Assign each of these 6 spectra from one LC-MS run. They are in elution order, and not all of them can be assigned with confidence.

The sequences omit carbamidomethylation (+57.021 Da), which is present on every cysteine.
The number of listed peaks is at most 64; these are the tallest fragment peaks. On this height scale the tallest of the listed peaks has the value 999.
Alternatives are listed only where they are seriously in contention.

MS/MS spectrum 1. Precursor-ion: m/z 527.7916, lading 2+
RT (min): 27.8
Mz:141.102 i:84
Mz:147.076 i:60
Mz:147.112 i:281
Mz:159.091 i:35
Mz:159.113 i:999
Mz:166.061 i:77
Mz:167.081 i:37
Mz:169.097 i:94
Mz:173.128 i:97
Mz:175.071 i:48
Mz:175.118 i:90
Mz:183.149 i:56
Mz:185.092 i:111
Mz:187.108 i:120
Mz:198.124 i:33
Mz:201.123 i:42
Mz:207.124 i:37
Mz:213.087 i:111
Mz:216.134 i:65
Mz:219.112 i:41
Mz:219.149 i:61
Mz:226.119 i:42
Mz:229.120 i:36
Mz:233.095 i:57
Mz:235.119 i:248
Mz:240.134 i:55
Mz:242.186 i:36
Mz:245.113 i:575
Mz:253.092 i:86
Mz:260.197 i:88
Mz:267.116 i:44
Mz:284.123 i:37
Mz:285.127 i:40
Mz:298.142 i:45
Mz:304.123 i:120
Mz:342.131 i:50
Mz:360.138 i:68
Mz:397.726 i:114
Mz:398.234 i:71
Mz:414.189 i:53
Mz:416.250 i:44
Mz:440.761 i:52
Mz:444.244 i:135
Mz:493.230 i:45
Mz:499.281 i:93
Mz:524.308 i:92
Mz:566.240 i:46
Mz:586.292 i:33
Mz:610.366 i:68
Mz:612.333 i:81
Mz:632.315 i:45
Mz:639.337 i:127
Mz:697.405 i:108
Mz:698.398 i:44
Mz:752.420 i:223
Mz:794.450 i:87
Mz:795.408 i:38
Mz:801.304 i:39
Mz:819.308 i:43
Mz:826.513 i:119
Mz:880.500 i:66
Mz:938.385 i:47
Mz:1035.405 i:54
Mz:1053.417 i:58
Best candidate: SSKIDTYLK - 99%
Peak labels: a2 = 147.076, y1 = 147.112, b2 = 175.071, y2-H2O = 242.186, y2 = 260.197, b4 = 416.250, y7²⁺ = 440.761, y4 = 524.308, y5 = 639.337, y6 = 752.420

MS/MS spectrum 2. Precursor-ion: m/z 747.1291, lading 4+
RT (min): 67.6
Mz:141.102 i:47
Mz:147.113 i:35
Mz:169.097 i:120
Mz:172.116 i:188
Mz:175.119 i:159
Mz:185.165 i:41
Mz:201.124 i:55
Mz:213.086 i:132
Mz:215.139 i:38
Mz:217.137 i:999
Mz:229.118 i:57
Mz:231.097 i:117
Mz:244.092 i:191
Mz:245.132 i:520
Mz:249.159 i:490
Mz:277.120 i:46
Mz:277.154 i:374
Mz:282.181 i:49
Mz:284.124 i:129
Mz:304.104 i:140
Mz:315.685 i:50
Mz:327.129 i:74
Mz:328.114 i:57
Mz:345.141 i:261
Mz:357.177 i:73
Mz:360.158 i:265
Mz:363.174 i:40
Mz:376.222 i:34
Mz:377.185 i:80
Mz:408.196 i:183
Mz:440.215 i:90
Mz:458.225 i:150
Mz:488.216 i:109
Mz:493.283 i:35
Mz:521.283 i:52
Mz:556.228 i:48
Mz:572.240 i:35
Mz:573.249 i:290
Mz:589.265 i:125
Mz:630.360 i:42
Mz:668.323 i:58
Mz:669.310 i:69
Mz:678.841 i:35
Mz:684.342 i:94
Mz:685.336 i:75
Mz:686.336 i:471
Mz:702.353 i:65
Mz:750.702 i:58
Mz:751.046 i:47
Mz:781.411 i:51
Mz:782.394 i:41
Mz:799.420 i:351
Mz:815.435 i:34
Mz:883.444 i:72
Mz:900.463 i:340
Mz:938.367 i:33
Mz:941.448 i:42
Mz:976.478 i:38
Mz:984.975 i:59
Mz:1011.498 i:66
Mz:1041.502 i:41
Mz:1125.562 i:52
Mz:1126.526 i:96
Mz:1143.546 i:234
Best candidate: YIMIVDPAISSSGPAGTYRPYDEGLRR via the M+1 peak - 90%
Peak labels: y1 = 175.119, a2 = 249.159, b2 = 277.154, y5²⁺ = 315.685, b3 = 408.196, a4 = 493.283, b4 = 521.283, y5 = 630.360, y21³⁺ = 750.702, y17²⁺ = 941.448, y18-NH3²⁺ = 976.478, y18²⁺ = 984.975, y19²⁺ = 1041.502, y21²⁺ = 1125.562

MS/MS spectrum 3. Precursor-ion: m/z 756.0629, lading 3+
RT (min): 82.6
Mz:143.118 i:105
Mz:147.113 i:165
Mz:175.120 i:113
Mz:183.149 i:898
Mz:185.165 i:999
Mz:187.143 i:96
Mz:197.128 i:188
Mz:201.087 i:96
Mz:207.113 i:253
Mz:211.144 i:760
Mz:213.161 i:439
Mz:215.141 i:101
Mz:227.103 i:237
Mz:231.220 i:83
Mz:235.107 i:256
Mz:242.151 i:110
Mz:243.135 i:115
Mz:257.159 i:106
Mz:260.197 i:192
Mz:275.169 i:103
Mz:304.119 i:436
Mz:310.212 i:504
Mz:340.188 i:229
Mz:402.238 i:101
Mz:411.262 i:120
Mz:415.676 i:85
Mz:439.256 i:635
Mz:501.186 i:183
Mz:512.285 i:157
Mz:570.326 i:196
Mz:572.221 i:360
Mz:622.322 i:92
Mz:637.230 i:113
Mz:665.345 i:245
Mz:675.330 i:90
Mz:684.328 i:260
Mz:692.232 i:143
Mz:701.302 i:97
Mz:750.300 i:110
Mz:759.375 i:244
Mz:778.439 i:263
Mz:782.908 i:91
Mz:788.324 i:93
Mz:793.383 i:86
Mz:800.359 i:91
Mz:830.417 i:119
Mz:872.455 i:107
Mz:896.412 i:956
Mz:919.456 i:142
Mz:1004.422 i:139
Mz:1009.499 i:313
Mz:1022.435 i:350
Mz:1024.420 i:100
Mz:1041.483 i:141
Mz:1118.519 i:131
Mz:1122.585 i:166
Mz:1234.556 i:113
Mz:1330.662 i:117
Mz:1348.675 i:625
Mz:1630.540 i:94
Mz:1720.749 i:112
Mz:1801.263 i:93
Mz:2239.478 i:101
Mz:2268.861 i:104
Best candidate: LVNTCLAEELLHIHAFEQK via the M+1 peak - 99%
Peak labels: y1 = 147.113, a2 = 185.165, b2 = 213.161, y2-H2O = 257.159, y2 = 275.169, y5 = 622.322, b6-NH3 = 684.328, y6 = 759.375, y13²⁺ = 782.908, y7 = 872.455, y15²⁺ = 919.456, y9 = 1122.585

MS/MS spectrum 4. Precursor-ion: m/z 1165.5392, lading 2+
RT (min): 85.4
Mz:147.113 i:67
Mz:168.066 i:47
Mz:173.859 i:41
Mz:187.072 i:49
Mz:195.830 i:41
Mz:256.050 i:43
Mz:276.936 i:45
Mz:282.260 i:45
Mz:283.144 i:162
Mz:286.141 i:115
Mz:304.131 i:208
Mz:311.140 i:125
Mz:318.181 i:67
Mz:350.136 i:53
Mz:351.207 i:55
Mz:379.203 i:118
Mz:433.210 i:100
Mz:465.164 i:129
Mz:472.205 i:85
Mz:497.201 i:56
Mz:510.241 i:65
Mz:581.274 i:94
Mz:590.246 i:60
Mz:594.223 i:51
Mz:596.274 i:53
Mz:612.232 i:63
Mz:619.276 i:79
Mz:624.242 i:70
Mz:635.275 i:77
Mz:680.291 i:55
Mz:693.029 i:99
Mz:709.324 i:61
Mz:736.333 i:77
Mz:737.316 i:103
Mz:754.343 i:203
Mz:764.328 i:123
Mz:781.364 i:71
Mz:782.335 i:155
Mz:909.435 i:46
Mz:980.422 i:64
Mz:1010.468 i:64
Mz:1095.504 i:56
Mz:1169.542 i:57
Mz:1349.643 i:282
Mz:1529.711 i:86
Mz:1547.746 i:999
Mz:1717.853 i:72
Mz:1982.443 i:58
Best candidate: FYGEDGLPTPELTQAEAMMTK via the M+1 peak - 99%
Peak labels: y1 = 147.113, internal GE = 187.072, a2 = 283.144, internal DGL = 286.141, b2 = 311.140, internal YGE = 350.136, y3 = 379.203, internal YGED = 465.164, b4 = 497.201, y4 = 510.241, y5 = 581.274, b5-H2O = 594.223, b5 = 612.232, a7 = 754.343, b7-H2O = 764.328, y7 = 781.364, b7 = 782.335, y9 = 1010.468, y12 = 1349.643, y14 = 1547.746, y16 = 1717.853

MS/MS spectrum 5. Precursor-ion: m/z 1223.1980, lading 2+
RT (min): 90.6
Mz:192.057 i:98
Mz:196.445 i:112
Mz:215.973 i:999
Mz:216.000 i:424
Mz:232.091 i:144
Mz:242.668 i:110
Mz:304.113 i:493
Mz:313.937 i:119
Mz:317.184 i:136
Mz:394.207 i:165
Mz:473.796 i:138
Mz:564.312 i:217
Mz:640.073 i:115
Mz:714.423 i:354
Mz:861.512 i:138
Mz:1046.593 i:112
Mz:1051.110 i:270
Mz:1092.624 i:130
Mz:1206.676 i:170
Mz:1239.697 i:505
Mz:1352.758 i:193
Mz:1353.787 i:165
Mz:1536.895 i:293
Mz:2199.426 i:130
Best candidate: SSGLPPGAAAVALLPVTLDTPVNRK via the M+1 peak - 60%
Peak labels: b3 = 232.091, internal PPGAA = 394.207, y6 = 714.423, y11 = 1239.697, y12 = 1352.758, y14 = 1536.895

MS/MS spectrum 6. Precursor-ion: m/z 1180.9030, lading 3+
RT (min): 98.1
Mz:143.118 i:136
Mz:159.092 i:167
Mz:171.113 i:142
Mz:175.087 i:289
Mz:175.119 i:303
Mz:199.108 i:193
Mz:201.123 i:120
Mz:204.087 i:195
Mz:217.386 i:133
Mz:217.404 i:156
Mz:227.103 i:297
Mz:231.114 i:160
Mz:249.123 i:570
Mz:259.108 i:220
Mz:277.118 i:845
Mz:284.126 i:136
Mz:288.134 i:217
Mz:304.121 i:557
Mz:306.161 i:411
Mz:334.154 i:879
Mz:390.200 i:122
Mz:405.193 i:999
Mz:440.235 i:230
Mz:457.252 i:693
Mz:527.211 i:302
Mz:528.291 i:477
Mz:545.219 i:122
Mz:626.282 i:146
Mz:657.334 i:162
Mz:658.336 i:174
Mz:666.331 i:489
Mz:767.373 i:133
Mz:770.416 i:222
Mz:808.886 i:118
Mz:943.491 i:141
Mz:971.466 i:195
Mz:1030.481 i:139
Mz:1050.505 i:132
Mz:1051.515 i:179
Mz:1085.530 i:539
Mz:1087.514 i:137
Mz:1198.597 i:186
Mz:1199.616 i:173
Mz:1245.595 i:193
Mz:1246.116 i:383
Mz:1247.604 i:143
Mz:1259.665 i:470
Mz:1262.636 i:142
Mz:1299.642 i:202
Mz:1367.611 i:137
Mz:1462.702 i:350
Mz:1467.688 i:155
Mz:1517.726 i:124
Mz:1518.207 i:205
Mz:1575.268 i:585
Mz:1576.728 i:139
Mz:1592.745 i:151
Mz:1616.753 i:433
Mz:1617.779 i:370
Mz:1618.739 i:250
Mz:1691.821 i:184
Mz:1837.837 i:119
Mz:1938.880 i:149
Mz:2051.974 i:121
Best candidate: FWAVTAENEPTAGLLTGYPFQCLGFTPEHQR via the M+3 peak - 60%; alternatively FWAVTAEN(+0.98)EPTAGLLTGYPFQCLGFTPEHQR via the M+2 peak - 25%; alternatively FWAVTAENEPTAGLLTGYPFQ(+0.98)CLGFTPEHQR via the M+2 peak - 5%
Peak labels (top candidate): immonium W = 159.092, y1 = 175.119, a2 = 306.161, b2 = 334.154, b3 = 405.193, y3 = 440.235, b6-H2O = 658.336, y5 = 666.331, y6 = 767.373, y13²⁺ = 808.886, y8 = 971.466, b9-H2O = 1030.481, y22²⁺ = 1245.595, y27²⁺ = 1517.726, y13 = 1616.753

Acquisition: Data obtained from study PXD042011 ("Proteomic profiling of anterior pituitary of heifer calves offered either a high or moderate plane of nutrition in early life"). Sample species: Bos taurus. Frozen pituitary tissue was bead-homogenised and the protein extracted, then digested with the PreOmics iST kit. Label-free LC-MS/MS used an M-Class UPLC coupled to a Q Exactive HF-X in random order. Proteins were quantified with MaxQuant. Conditions of this sample: material: anterior pituitary; time: 21 weeks of age. Cleaved with trypsin. Spectra were acquired by HCD fragmentation.